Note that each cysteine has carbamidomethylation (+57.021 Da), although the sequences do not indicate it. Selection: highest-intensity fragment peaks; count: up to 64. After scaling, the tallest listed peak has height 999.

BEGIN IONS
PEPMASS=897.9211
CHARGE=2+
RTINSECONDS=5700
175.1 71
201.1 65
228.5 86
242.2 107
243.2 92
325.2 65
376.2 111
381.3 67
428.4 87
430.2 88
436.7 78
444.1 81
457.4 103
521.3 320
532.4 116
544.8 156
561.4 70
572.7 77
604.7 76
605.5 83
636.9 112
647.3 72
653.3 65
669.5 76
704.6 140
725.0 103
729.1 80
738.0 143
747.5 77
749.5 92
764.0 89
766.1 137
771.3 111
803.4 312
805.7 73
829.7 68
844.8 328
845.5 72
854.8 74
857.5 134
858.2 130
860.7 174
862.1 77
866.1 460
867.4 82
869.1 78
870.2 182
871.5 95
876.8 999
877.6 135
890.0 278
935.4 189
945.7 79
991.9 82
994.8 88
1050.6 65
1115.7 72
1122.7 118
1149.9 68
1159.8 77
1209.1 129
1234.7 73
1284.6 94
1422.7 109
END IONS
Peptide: [Carbamyl]-FGQFSHLWIDM[Oxidation]AQR
Conf.: 85%
Mods: carbamylation on the N-terminus and oxidation on M11 | Error: -1.7 ppm | Intensity explained: 16% | Backbone bonds with an ion: 9 of 13 | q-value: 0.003 | Observed mass: 1793.828 Da | Order not fixed by the main ion series: G2-Q3, S5-H6, M11-Q13
Peak assignments:
ion	m/z
y1	175.1
b3	376.2
y4	521.3
y10^2	636.9
b6	747.5
y6	749.5
y13^2	803.4
y7	935.4
b9	1159.8

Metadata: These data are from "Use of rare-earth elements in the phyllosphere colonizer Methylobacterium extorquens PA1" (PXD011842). The sample analysed here came from Methylorubrum extorquens PA1. Recorded for this sample: strain: PA1; material: bacterial cells. The enzyme used for digestion was trypsin. Spectra were recorded on Orbitrap Fusion using HCD fragmentation. The fragment scans are low resolution (about ±0.5 m/z).